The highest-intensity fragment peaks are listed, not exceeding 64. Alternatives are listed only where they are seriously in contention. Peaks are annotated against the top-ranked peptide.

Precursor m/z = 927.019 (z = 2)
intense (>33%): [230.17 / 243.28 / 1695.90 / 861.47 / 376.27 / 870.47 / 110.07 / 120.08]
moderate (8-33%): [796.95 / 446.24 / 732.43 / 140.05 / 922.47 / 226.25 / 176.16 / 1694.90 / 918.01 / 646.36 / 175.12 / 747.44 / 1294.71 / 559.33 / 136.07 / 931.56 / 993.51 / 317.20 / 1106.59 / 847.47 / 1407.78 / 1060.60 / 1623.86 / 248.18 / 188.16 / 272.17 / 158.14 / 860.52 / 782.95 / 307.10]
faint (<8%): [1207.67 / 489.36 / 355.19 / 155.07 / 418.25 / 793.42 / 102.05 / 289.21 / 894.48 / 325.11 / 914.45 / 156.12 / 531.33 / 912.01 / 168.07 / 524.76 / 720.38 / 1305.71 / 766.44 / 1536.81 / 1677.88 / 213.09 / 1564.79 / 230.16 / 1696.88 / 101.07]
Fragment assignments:
747.44  y4
860.52  y5 +L
931.56  y6 +A
1060.60  y7 +E
1207.67  y8 +F
1294.71  y9 +S
1407.78  y10 +L
317.20  b1 +[+229.1629]-S
446.24  b2 +E
559.33  b3 +L
646.36  b4 +S
793.42  b5 +F
922.47  b6 +E
993.51  b7 +A
1106.59  b8 +L
732.43  b9(2+) +K[+229.1629]
796.95  b10(2+) +E
861.47  b11(2+) +E
289.21  a1
418.25  a2
531.33  a3
894.48  a6
918.01  prec-H2O(2+)
102.05  imm. E
120.08  imm. F
230.17  tag ion
Likeliest peptide: [+229.1629]-SELSFEALK[+229.1629]EEL
Confidence: confident
Formula: C78[13C]8H139N15[15N]2O27
Calculated monoisotopic mass: 1852.0235 Da
From protein: ADF-H domain-containing protein (NEMVEDRAFT_v1g236923, A7S4X7)
Location: 125-136
Specificity: one end was not made by the enzyme
Order not shown by the fragments: none

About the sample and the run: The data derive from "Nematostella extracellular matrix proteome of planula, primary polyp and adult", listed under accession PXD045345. Source organism: Nematostella vectensis. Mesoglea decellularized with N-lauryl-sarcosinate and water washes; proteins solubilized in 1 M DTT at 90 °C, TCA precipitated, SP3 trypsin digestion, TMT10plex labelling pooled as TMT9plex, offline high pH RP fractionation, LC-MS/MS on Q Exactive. Experimental condition: material: decellularized mesoglea (extracellular matrix). Proteolysis: trypsin. Instrument | Q Exactive.